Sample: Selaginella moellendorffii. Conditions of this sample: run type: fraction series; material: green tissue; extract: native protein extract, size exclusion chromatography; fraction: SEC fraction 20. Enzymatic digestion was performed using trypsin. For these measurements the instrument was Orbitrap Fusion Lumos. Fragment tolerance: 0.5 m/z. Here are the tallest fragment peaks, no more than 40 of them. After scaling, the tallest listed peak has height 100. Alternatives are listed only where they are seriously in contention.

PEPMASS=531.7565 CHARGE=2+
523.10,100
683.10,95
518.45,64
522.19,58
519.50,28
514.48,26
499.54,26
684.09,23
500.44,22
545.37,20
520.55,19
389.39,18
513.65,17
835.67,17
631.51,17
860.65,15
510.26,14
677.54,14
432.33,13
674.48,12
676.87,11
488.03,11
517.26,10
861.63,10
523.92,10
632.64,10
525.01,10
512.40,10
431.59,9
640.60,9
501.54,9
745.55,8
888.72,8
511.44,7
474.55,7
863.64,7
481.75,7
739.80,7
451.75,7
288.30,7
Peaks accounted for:
y(2)+: 288.30
y(3)+: 389.39
b(4)+: 432.33
y(4)+: 518.45
y(4)+ M+1: 519.50
parent-H2O++: 523.10
b(5)+: 545.37
y(5)+: 631.51
b(6)+: 674.48
y(6)+: 745.55
y(7)+: 860.65
y(7)+ M+1: 861.63
Peptide: SDDNIETIR
Estimated confidence: high, 99%
Formula: C42H71N13O19
Monoisotopic mass: 1061.4989 Da
Backbone bonds with an ion: 6 of 8
Stretches of unproven order: S1-D2, I8-R9